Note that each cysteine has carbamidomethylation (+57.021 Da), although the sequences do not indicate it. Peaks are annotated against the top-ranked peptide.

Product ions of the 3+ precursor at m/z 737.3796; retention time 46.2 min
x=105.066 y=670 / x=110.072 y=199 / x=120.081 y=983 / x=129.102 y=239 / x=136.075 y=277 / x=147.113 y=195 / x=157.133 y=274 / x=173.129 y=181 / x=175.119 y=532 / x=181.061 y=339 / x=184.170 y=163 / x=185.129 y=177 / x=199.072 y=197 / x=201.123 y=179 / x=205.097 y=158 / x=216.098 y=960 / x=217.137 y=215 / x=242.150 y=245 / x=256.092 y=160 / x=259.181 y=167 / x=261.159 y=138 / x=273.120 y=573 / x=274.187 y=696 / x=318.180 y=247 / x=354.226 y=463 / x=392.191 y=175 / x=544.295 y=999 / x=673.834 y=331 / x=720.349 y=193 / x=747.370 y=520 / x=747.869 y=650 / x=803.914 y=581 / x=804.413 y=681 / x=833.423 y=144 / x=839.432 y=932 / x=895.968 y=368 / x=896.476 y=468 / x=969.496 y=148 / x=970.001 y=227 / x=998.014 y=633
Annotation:
* 175.119 = y1 +R
* 274.187 = y2 +V
* 544.295 = y9++
* 673.834 = y12++ +SGD
* 747.370 = y13++ +F
* 803.914 = y14++ +L
* 839.432 = y15++ +A
* 895.968 = y16++ +L
* 998.014 = y18++ +GF
* 216.098 = b2 +SQ
* 273.120 = b3 +G
* 199.072 = b2-NH3
* 256.092 = b3-NH3
* 157.133 = int(LA-CO)
* 185.129 = int(LA)
* 205.097 = int(GF)
* 261.159 = int(FL)
* 318.180 = int(GFL)
* 120.081 = immonium F
* 747.869 = y13++ iso1
* 804.413 = y14++ iso1
* 896.476 = y16++ iso1
Possible sequences:
* SQGFLALFSGDTGEIRQEVR (confidence 99%)
Molecular formula: C96H152N28O32
Calculated mass: 2209.1127 Da
Intensity explained: 72%
Cleavages seen: 10 of 19
Source protein: RuvB-like helicase (DASC09_017890, A0AAV5QIB0)
Position in protein: 248-267
Residues the ladder does not order: S1-Q2, S9-D11, T12-E18

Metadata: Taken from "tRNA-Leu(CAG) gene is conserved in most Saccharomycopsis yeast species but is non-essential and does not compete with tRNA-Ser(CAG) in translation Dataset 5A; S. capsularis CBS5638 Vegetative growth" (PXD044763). Taxon: Saccharomycopsis capsularis. Recorded for this sample: strain: CBS5638; material: cells; time: 3 days (vegetative growth); medium: YPD agar. Cleavage enzyme: trypsin. Instrument and fragmentation method: Q Exactive, HCD.